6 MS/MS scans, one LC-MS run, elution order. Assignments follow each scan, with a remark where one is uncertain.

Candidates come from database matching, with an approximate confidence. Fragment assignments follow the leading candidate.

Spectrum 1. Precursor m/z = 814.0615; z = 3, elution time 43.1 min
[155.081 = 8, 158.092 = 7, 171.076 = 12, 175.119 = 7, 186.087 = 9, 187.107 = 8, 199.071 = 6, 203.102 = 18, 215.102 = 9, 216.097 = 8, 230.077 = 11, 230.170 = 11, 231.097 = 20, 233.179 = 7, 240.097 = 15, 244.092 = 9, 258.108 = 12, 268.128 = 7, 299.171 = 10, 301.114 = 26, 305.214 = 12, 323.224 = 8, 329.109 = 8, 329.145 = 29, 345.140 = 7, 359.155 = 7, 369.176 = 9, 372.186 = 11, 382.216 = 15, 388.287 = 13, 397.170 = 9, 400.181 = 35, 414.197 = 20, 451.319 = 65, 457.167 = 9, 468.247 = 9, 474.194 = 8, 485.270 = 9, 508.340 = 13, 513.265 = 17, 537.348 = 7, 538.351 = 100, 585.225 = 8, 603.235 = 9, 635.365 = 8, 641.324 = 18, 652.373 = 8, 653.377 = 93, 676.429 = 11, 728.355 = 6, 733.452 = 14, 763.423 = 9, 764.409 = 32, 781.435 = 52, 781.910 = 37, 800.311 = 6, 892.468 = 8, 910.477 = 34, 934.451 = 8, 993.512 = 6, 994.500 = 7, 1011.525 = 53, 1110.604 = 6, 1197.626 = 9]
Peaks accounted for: {"158.09": "NA-CO internal", "186.09": "NA internal", "187.11": "a2+", "203.10": "TE-CO internal", "215.10": "b2+", "216.10": "QS internal", "230.08": "DN internal", "231.10": "TE internal", "240.10": "QE-H2O internal", "244.09": "QD internal", "258.11": "QE internal", "299.17": "NAL internal", "301.11": "DNA internal", "305.21": "intact tag", "329.15": "b3+", "345.14": "SQE internal", "359.16": "TEQ internal", "372.19": "a4+", "382.22": "y4-H2O++", "400.18": "b4+", "414.20": "DNAL internal", "451.32": "y1+", "485.27": "a5+", "513.27": "b5+", "538.35": "y2+", "635.37": "y3-H2O+", "641.32": "b6+", "653.38": "y3+", "728.36": "b7+", "763.42": "y4-H2O+", "764.41": "y4-NH3+", "781.44": "y4+", "892.47": "y5-H2O+", "910.48": "y5+", "993.51": "y6-H2O+", "994.50": "y6-NH3+", "1011.53": "y6+", "1197.63": "y8+"}
Likeliest peptide: VDNALQSGNSQESVTEQDSK[+304.2071]
P(correct): 99%

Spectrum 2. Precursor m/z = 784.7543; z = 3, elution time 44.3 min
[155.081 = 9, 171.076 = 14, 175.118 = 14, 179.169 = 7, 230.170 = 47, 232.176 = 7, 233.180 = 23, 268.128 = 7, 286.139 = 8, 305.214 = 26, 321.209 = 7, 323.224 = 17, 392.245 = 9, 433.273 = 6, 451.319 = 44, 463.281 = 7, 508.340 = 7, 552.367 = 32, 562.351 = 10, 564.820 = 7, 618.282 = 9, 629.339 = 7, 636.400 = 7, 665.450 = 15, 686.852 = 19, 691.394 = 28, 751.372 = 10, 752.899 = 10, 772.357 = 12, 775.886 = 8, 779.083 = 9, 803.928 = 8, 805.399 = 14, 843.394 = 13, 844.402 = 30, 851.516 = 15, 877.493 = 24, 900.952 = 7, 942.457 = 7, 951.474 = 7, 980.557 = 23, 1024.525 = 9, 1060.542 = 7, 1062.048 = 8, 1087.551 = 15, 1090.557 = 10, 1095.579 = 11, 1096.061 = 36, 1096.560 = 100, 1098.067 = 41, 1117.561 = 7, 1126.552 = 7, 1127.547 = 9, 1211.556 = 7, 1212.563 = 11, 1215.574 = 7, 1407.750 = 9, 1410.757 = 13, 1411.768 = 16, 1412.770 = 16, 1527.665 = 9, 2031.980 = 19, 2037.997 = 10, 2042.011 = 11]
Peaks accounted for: {"305.21": "intact tag", "451.32": "y1+", "552.37": "y2+", "564.82": "b4++", "629.34": "b5++", "665.45": "y3+", "686.85": "b6++", "751.37": "b7++", "779.08": "parent-NH3+++", "844.40": "b9++", "851.52": "y5+", "900.95": "b10++", "942.46": "b11-H2O++", "951.47": "b11++", "980.56": "y6+", "1095.58": "y7+"}
Likeliest peptide: [+304.2071]-NM[+31.9898]NK[+304.2071]EDEGEITK[+304.2071]
P(correct): 85%

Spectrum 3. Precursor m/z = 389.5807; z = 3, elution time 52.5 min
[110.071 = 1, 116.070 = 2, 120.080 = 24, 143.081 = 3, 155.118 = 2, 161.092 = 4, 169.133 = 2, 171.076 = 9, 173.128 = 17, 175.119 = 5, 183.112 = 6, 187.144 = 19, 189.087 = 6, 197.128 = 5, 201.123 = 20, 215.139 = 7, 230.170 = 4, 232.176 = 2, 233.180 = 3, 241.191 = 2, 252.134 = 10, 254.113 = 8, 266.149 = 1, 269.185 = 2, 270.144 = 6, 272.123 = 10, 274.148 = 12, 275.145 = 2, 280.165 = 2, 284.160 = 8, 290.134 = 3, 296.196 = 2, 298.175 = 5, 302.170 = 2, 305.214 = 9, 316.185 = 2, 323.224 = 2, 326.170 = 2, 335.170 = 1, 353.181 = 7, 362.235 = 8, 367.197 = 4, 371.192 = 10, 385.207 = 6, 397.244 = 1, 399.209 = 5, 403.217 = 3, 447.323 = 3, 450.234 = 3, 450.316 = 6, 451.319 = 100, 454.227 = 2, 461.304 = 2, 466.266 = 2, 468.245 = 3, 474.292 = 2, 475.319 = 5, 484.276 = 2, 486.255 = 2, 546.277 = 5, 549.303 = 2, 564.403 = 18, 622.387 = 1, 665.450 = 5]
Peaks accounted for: {"161.09": "TS-CO internal", "171.08": "TS-H2O internal", "173.13": "a2+", "183.11": "b2-H2O+", "187.14": "TL-CO internal", "189.09": "TS internal", "197.13": "TL-H2O internal", "201.12": "b2+", "215.14": "TL internal", "270.14": "b3-H2O+", "272.12": "TST-H2O internal", "284.16": "STL-H2O internal", "290.13": "TST internal", "298.18": "TLT-H2O internal", "302.17": "STL internal", "305.21": "intact tag", "316.19": "TLT internal", "371.19": "b4-H2O+", "403.22": "TSTL internal", "451.32": "y1+", "484.28": "b5-H2O+", "564.40": "y2+", "665.45": "y3+"}
Likeliest peptide: VTSTLTIK[+304.2071]
P(correct): 98%

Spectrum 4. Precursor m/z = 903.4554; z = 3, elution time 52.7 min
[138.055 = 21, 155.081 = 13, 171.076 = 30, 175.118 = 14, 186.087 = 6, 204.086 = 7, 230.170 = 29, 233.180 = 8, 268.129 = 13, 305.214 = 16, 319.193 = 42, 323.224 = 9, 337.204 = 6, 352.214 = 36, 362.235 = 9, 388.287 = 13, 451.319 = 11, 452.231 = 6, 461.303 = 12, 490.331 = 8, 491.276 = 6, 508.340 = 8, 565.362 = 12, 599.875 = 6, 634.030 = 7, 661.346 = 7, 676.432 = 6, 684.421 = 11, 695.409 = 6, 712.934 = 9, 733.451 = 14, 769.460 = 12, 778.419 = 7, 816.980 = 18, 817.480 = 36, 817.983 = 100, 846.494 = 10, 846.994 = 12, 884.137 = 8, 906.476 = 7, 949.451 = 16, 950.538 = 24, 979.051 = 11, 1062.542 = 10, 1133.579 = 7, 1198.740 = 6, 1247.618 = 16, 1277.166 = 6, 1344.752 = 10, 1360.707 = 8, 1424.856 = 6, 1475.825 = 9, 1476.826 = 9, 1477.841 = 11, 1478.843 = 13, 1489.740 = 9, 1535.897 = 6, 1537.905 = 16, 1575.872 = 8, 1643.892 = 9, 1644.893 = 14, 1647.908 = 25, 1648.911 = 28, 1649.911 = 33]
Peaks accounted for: {"175.12": "y1+", "305.21": "intact tag", "490.33": "b2+", "778.42": "b4+", "906.48": "b5+", "949.45": "y8+", "1062.54": "y9+", "1133.58": "y10+", "1247.62": "y11+", "1360.71": "y12+", "1489.74": "y13+"}
Likeliest peptide: [+304.2071]-KGC[+57.0215]QQGQGAEINAISENTETLR
P(correct): 50%
Alternative assignments: K[+304.2071]GC[+57.0215]QQGQGAEINAISENTETLR [40%]

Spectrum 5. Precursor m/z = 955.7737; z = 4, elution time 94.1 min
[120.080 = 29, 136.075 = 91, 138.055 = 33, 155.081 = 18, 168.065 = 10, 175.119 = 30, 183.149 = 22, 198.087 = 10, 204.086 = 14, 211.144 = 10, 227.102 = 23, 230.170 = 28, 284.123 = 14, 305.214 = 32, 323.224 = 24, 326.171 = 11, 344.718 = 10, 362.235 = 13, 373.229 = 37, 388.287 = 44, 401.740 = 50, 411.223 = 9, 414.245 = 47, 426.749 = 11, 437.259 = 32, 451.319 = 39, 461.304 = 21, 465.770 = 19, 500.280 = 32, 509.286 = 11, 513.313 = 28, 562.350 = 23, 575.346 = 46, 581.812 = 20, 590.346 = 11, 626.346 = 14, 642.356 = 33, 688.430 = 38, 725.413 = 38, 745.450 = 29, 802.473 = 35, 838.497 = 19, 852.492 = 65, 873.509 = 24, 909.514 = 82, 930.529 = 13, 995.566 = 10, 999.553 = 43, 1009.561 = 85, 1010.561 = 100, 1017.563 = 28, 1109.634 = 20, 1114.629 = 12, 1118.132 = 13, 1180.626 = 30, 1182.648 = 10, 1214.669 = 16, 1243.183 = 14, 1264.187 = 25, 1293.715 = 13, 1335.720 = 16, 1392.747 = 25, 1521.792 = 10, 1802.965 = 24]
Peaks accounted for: {"136.08": "Imm-Y", "155.08": "GP internal", "175.12": "y1+", "183.15": "PL-CO internal", "211.14": "PL internal", "227.10": "PQ[+0.9840] internal", "284.12": "EGP internal", "305.21": "intact tag", "326.17": "PQ[+0.9840]V internal", "362.24": "b1+", "411.22": "PLAE internal", "414.25": "y4+", "426.75": "y8++", "461.30": "b2+", "513.31": "y5+", "562.35": "EK[+304.2071] internal", "575.35": "b3+", "642.36": "y6+", "688.43": "b4+", "725.41": "YEK[+304.2071] internal", "745.45": "b5+", "802.47": "b6+", "838.50": "IYEK[+304.2071] internal", "852.49": "y8+", "873.51": "b7+", "909.51": "y9+", "930.53": "b8+", "999.55": "b9-H2O+", "1009.56": "b14++", "1010.56": "y10+", "1017.56": "b9+", "1109.63": "y11+", "1114.63": "b16++", "1118.13": "y19++", "1180.63": "b10+", "1182.65": "y20++", "1214.67": "b18++", "1243.18": "b19++", "1264.19": "y21++", "1293.72": "b11+", "1335.72": "y13+", "1392.75": "y14+", "1521.79": "y15+", "1802.97": "y18+"}
Likeliest peptide: [+304.2071]-GVNIGGAGSYIYEK[+304.2071]PLAEGPQ[+0.9840]VTGPIEVPAAR
P(correct): 98%

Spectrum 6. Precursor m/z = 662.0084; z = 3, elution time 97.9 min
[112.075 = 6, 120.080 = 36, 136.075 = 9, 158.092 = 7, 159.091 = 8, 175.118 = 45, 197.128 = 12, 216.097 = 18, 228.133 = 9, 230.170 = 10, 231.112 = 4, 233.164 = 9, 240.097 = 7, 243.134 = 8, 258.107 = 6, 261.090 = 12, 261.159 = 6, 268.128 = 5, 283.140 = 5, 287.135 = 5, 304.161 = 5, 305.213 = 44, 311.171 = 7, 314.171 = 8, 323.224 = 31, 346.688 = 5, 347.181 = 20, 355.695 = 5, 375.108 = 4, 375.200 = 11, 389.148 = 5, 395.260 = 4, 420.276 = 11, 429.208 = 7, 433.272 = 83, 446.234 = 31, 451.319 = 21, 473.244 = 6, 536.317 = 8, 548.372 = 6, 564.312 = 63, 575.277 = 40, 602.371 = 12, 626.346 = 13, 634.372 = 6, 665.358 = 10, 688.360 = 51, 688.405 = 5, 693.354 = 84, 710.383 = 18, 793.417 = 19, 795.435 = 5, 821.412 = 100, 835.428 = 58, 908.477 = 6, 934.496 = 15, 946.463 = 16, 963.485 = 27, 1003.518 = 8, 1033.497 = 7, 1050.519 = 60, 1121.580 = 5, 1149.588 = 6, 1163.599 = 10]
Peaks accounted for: {"120.08": "Imm-F", "158.09": "y1-NH3+", "175.12": "y1+", "216.10": "SQ internal", "233.16": "FL-CO internal", "240.10": "EQ-H2O internal", "243.13": "LQ[+0.9840] internal", "258.11": "EQ internal", "261.09": "ME internal", "261.16": "FL internal", "287.14": "y2-NH3+", "304.16": "y2+", "305.21": "intact tag", "314.17": "LQ[+0.9840]A internal", "375.20": "y3+", "389.15": "MEQ internal", "429.21": "y4-NH3+", "433.27": "b1+", "446.23": "y4+", "473.24": "y8-H2O++", "536.32": "a2+", "564.31": "b2+", "575.28": "y5+", "665.36": "a3+", "688.36": "y6+", "693.35": "b3+", "793.42": "a4+", "821.41": "b4+", "835.43": "y7+", "934.50": "b5+", "946.46": "y8-NH3+", "963.49": "y8+", "1003.52": "b6-H2O+", "1033.50": "y9-NH3+", "1050.52": "y9+", "1149.59": "b7+", "1163.60": "y10+"}
Likeliest peptide: [+304.2071]-QMEQISQFLQ[+0.9840]AAER
P(correct): 99%

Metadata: This sample is of Homo sapiens origin. The peptides come from proteins digested with trypsin. The spectra come from Orbitrap Exploris 480, and fragmentation was by HCD.